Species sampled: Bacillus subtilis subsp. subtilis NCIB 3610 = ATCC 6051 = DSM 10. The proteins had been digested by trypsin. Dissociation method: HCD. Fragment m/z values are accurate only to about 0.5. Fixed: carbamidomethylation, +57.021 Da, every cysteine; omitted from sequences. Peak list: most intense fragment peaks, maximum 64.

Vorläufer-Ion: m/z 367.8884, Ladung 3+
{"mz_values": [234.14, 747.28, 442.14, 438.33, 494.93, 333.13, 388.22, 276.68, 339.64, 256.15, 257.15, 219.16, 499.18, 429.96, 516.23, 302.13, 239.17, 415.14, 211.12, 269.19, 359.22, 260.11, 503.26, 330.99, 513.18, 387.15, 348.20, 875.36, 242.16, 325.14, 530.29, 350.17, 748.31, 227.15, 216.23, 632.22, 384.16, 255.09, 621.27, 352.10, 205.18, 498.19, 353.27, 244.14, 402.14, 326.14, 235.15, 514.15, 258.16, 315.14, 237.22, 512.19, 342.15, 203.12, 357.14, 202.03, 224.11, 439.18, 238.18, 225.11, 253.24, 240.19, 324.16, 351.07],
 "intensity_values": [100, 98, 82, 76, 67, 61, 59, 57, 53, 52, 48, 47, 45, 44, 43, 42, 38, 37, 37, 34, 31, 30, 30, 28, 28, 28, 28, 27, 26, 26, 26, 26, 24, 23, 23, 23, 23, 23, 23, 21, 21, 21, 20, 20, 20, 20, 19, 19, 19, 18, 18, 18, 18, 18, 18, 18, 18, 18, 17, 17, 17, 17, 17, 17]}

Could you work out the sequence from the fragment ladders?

The 3+ precursor ion, m/z 367.8884, has neutral mass 1100.643 Da.

With water plus a proton (19.018) as the starting point, the y ladder from the C-terminus reads:
y2 234.14: +215.12 = a gap (could be K/Q + S, or N + T, in either order)
y3 333.13: +98.99 = V
y5 503.26: +170.13 = a gap (could be A + V, or G + L/I, in either order)
y6 632.22: +128.96 = E
y7 747.28: +115.06 = D
y8 875.36: +128.08 = K/Q
MH+ - last y ion: 226.29 = a gap (could be E + P, or L/I + L/I, in either order)

Partial sequence: {226.29}(K/Q)DE{170.13}V{215.12}.

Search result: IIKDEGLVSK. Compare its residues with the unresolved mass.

226.29 = II (calculated 226.168)
170.13 = GL (calculated 170.106)
215.12 = SK (calculated 215.127)
Total: 1100.644 Da calculated, 1100.643 Da from the precursor.

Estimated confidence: very high, 99%
Fragment assignments: 234.14: y2 | 333.13: y3 | 503.26: y5 | 632.22: y6 | 747.28: y7 | 875.36: y8 | 438.33: y8++ | 494.93: y9++ | 227.15: b2 | 315.14: y3-H2O | 748.31: y7 13C